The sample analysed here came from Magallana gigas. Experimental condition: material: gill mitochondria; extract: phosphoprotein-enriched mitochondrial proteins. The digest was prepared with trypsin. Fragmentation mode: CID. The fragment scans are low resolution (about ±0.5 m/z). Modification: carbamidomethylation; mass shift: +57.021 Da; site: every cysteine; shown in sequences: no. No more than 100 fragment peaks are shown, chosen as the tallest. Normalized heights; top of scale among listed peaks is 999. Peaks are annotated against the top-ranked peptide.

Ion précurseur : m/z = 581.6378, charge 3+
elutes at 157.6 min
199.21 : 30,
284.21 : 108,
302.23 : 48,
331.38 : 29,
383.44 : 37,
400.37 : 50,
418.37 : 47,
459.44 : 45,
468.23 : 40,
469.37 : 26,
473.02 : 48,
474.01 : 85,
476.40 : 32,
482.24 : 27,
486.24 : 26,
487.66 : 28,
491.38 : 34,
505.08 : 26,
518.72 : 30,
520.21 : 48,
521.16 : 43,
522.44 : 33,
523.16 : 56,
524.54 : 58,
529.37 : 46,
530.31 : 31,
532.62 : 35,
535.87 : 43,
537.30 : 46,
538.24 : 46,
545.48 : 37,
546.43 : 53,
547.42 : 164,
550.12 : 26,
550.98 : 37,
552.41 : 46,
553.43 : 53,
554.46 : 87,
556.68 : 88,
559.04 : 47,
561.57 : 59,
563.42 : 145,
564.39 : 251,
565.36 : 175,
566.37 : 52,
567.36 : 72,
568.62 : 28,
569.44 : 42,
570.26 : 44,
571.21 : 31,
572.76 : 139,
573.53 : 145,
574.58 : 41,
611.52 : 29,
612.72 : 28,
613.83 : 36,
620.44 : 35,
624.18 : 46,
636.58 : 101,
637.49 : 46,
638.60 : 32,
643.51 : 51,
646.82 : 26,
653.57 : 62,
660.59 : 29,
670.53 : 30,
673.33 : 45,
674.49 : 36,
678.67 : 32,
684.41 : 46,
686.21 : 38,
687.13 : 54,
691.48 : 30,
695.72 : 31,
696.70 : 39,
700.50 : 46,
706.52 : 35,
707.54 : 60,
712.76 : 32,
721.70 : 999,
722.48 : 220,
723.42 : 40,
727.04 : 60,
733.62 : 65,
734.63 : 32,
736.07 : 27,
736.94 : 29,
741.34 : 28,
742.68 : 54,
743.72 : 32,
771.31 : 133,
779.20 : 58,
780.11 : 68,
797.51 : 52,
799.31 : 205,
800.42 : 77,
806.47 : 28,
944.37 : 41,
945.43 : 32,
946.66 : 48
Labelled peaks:
| m/z | ion |
|---|---|
| 284.21 | b3-H2O |
| 302.23 | b3 |
| 418.37 | y4 |
| 474.01 | y8^2+ |
| 547.42 | y5-H2O |
| 554.46 | b10^2+ |
| 636.58 | y6 |
| 637.49 | y6 isotope |
| 684.41 | b7 |
| 721.70 | y13^2+ |
| 771.31 | y14^2+ |
| 797.51 | b8 |
| 799.31 | y7 or b15^2+ |
Top hit: DSVPVADIFYAFSALK
ID confidence: very strong
Other contenders: -
Chemical formula: C83H123N17O24; Calculated mass: 1741.8927 Da; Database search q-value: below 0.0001; Residues the ladder does not order: D1-S2, P4-D7, F9-Y10, A11-F12, S13-K16